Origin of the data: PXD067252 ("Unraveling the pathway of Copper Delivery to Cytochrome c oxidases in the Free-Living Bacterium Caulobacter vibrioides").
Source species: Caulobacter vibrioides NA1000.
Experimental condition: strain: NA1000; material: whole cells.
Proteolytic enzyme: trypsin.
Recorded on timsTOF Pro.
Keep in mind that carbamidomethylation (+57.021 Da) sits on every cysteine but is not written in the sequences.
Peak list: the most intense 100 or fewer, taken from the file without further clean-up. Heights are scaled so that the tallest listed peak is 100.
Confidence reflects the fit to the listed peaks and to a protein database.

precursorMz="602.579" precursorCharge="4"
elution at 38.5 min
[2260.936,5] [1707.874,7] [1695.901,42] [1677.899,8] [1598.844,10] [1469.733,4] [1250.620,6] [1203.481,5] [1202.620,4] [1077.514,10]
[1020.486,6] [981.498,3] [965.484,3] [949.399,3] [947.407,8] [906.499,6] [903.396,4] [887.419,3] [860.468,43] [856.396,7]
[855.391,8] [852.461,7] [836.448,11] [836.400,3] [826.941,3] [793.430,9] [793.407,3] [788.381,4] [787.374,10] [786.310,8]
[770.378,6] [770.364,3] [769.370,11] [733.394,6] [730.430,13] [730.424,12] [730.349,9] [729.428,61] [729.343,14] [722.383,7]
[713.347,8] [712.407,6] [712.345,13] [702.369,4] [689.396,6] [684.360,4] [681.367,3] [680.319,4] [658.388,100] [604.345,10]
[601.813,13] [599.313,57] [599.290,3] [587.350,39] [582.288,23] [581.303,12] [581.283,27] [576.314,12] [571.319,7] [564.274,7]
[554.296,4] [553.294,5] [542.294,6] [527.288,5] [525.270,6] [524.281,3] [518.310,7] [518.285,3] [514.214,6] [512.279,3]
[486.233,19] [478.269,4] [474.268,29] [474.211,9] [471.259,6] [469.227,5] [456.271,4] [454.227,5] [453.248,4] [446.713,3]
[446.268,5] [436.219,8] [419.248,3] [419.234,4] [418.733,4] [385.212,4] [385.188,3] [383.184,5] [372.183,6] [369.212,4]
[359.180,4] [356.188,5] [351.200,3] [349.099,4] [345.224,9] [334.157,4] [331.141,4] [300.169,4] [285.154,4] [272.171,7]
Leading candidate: DKGANLIPLQGVHVEPIGTYSAK - probable
Chemical formula: C108H175N29O33; Calculated mass: 2406.2907 Da; Matched intensity: 21%; Bonds covered: 9 of 22; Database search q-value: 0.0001; Measured neutral mass: 2406.287 Da
What each peak is:
y5++	285.15
internal-PIGT	369.21
b4+	372.18
y8++	418.73
y8++ M+1	419.23
y13+++	453.25
b5+	486.23
y10-NH3++	524.28
a6+	571.32
b6-H2O+	581.30
b6+	599.31
b7+	712.41
y7-NH3+	722.38
y8+	836.45
y9+	965.48
y15+	1598.84
y16-H2O+	1677.90
y16+	1695.90
Apparently also in the isolation window: QAVTAAGMGCMAALEAVR (3+, m/z 602.96): y3+ 345.22, b5+ 471.26, y4+ 474.27, b6+ 542.29, y5+ 587.35, y6+ 658.39, y7+ 729.43, b8+ 730.35, b9+ 787.37, y8+ 860.47, b10+ 947.41, y10+ 1077.51